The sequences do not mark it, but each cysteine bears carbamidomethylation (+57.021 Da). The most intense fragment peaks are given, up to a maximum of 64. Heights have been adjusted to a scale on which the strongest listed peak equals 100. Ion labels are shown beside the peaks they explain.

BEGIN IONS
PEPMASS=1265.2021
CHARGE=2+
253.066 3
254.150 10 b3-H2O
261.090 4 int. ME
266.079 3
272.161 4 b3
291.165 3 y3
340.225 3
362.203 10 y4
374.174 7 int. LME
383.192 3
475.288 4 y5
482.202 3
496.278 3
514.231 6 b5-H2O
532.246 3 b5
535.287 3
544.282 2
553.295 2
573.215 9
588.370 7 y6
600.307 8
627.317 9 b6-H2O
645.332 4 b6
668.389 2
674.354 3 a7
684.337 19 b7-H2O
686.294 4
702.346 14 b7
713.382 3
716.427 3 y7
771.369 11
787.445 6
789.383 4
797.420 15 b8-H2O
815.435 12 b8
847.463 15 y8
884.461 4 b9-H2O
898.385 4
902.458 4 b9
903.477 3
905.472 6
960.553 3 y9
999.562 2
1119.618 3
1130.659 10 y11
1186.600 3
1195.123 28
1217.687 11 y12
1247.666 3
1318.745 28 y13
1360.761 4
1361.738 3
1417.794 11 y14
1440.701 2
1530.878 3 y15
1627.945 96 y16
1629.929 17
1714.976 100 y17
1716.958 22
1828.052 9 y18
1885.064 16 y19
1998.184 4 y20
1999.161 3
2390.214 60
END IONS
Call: GTLMELGISPIVTSGLIMQLLAGSK 99%
PTMs: none | Elemental formula: C112H197N27O34S2 | Error: -2.4 ppm | Bonds covered: 18 of 24 | Species: Nematostella vectensis | Neutral mass: 2528.390 Da

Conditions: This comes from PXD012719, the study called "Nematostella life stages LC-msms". The origin of the sample is Nematostella vectensis. The sample was digested using trypsin. Instrument: Q Exactive. Processing: isotope clusters collapsed and converted to charge 1; other peaks left as measured.